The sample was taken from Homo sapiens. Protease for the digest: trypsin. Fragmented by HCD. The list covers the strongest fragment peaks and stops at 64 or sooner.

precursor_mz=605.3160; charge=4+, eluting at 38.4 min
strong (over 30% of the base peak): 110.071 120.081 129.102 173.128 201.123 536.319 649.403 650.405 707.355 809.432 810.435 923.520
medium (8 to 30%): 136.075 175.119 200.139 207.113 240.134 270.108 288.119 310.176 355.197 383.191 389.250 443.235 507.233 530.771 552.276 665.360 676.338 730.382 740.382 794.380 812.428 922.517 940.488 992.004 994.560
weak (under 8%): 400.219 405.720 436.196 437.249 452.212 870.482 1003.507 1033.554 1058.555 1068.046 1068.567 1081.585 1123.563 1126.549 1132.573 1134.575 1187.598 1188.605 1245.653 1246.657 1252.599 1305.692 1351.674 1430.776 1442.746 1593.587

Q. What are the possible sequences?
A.
1. SLVHDLFQKVEEAKSSLAM[+15.9949]NR (99%)

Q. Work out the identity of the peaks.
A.
immonium H: 110.071
immonium F: 120.081
a2: 173.128
y1: 175.119
b2: 201.123
y3: 436.196
b4: 437.249
y4-CH4SO: 443.235
y4: 507.233
b5: 552.276
b6: 665.360
y6: 707.355
y7-CH4SO: 730.382
b13-NH3(2+): 740.382
y7: 794.380
b7: 812.428
b8: 940.488
y10-CH4SO: 1058.555
y11-CH4SO: 1187.598
y11-CH4SO+i: 1188.605

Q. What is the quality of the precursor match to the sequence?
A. The deviation from the calculated m/z of 605.3166 is -1.0 ppm.

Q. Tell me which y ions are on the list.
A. y1, y3, y4, y6 and y7.

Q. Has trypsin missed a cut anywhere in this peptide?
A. The enzyme failed to cut after K9 and K14, giving a count of 2.